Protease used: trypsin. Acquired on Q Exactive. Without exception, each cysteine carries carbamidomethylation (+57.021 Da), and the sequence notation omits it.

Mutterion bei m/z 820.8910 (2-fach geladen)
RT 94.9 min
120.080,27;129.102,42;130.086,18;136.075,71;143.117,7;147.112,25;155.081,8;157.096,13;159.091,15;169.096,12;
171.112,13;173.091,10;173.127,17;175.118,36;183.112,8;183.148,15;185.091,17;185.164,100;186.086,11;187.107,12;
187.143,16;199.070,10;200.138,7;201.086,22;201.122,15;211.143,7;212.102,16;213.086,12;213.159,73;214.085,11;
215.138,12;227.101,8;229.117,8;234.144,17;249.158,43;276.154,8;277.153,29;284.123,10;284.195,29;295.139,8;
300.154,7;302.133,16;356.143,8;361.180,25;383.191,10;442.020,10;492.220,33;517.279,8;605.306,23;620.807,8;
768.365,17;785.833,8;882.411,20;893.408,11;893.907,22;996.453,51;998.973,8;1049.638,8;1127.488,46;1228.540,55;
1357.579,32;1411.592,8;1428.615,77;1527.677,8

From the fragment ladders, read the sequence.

With m/z 820.8910 and charge 2+, the precursor has a neutral mass of 1639.767 Da.

y fragments, read from the C-terminus, starting with one water and one proton (19.018):
y1 175.118: +156.100 = R
y(n) 361.180: +186.062 = a gap consistent with W, or A + D, or E + G
y(n) 492.220: +131.040 = M
y(n) 605.306: +113.086 = L/I
y(n) 768.365: +163.059 = Y
y(n) 882.411: +114.046 = N
y(n) 996.453: +114.042 = N
y(n) 1127.488: +131.035 = M
y(n) 1228.540: +101.052 = T
y(n) 1357.579: +129.039 = E
y(n) 1428.615: +71.036 = A
y(n) 1527.677: +99.062 = V
Between the last y ion and the whole peptide (MH+): 113.10 = L/I

b ions, from the N-terminus, starting at a proton (1.007):
b2 213.159: +212.152 = a gap consistent with L/I + V
b3 284.195: +71.036 = A

Putting the steps together: LVAETMNNYLM(186.062 Da)R. This is not a full sequence. L is written for L/I.

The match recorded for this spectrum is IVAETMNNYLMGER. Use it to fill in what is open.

186.062 Da is GE, whose residues add up to 186.064.
Whole peptide: calculated 1639.770 Da, measured 1639.767.

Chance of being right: 0.99
Assignments: 136.075: Imm-Y, 143.117: int(VA-CO), 171.112: int(VA), 173.091: int(AE-CO), 175.118: y1, 185.164: a2, 201.086: int(AE), 213.159: b2, 249.158: int(YL-CO), 277.153: int(YL), 284.123: int(AET-H2O), 284.195: b3, 300.154: int(VAE), 302.133: int(AET), 361.180: y3, 492.220: y4, 605.306: y5, 768.365: y6, 882.411: y7, 996.453: y8, 1127.488: y9, 1228.540: y10, 1357.579: y11, 1411.592: y12-NH3, 1428.615: y12, 1527.677: y13